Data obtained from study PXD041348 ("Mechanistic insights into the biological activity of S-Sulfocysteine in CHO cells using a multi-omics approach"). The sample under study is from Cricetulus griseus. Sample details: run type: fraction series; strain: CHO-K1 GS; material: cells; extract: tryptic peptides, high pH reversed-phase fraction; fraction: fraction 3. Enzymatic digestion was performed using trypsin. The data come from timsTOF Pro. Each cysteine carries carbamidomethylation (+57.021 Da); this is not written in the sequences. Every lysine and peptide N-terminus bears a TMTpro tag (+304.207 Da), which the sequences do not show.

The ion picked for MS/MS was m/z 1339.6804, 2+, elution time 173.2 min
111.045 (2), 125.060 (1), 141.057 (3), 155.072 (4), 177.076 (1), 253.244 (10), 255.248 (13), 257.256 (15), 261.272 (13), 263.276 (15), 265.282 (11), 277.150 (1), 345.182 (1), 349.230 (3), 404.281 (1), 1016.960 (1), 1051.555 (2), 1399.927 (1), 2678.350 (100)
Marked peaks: 1051.555: y8, 404.281: b1, 2678.350: precursor
Putative IDs: {"VFIMDSCDELIPEYLNFIR": 0.60}
Neutral mass: 2677.346 Da